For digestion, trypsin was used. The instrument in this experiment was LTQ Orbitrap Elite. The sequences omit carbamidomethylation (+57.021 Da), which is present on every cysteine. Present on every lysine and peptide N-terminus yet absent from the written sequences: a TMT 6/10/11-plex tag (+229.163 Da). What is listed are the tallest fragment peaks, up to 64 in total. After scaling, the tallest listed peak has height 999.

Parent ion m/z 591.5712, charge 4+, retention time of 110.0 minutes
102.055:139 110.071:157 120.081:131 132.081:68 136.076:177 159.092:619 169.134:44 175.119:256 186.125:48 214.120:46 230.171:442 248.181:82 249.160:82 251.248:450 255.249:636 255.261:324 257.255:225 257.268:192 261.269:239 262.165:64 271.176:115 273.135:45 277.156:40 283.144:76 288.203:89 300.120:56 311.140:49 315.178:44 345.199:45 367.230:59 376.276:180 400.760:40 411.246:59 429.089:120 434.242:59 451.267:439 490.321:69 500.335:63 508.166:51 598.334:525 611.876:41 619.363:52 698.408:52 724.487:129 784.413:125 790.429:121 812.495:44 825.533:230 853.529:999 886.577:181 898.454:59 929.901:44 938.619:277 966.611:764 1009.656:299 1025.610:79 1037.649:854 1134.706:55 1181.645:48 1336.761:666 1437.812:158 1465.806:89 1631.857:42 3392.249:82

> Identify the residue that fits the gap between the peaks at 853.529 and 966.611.
The gap equals 113.082 and corresponds to leucine or isoleucine (L/I), which has a residue mass of 113.084.

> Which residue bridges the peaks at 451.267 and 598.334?
It works out to 147.067, which fits phenylalanine (F) (residue mass 147.068).

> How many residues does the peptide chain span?
Residue count: 15.

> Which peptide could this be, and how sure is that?
  HKELAPSDENWFYIR | very strong

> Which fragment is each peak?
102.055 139 imm(E)
110.071 157 imm(H)
120.081 131 imm(F)
132.081 68 unknown
136.076 177 imm(Y)
159.092 619 imm(W)
169.134 44 unknown
175.119 256 y1
186.125 48 unknown
214.120 46 unknown
230.171 442 whole tag
248.181 82 unknown
249.160 82 int YI-CO
251.248 450 unknown
255.249 636 unknown
255.261 324 unknown
257.255 225 unknown
257.268 192 unknown
261.269 239 unknown
262.165 64 unknown
271.176 115 y2-NH3
273.135 45 unknown
277.156 40 int YI
283.144 76 int FY-CO
288.203 89 y2
300.120 56 int PSD
311.140 49 int FY
315.178 44 unknown
345.199 45 unknown
367.230 59 b1
376.276 180 unknown
400.760 40 unknown
411.246 59 unknown
429.089 120 unknown
434.242 59 y3-NH3
451.267 439 y3
490.321 69 unknown
500.335 63 unknown
508.166 51 unknown
598.334 525 y4
611.876 41 unknown
619.363 52 unknown
698.408 52 unknown
724.487 129 b2
784.413 125 y5
790.429 121 b10²⁺
812.495 44 unknown
825.533 230 a3
853.529 999 b3
886.577 181 unknown
898.454 59 y6
929.901 44 unknown
938.619 277 a4
966.611 764 b4
1009.656 299 a5
1025.610 79 unknown
1037.649 854 b5
1134.706 55 b6
1181.645 48 unknown
1336.761 666 b8
1437.812 158 a9
1465.806 89 b9
1631.857 42 unknown
3392.249 82 unknown